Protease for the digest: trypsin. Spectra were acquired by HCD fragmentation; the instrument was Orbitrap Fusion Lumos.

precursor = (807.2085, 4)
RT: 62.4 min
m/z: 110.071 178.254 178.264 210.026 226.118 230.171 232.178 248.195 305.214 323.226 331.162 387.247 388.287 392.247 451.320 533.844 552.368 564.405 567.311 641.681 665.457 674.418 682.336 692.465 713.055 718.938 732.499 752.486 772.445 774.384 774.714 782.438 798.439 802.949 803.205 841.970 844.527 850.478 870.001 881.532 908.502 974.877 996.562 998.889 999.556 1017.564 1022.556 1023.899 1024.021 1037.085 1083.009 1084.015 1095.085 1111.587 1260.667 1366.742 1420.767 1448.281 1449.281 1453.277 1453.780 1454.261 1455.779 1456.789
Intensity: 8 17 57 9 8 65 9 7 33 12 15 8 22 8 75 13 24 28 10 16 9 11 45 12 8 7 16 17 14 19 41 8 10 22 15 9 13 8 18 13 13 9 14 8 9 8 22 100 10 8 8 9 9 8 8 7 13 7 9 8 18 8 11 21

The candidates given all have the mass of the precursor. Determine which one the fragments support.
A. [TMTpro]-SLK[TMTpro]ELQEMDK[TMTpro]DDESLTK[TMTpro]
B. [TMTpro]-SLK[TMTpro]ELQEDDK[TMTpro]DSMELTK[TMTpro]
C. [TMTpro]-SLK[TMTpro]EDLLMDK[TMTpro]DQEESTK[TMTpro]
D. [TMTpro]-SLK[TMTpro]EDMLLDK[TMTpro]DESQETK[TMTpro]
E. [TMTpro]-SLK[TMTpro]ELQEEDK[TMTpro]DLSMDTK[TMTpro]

Choose A, [TMTpro]-SLK[TMTpro]ELQEMDK[TMTpro]DDESLTK[TMTpro]. Matched b and y ions by option: 14 for A, 7 for B, 4 for C, 4 for D and 7 for E.

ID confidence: almost certain
Ions assigned: 451.32 is y1 +K[TMTpro], 552.37 is y2 +T, 665.46 is y3 +L, 752.49 is y4 +S, 881.53 is y5 +E, 996.56 is y6 +D, 1111.59 is y7 +D, 772.45 is y8²⁺ +K[TMTpro], 1024.02 is y12²⁺, 392.25 is b1 +[TMTpro]-S, 533.84 is b4²⁺ +LK[TMTpro]E, 718.94 is b7²⁺ +LQE, 841.97 is b9²⁺ +MD, 782.44 is b12³⁺ +K[TMTpro]DD, 802.95 is p-NH3⁴⁺, 305.21 is intact tag, 803.21 is p-NH3⁴⁺ 13C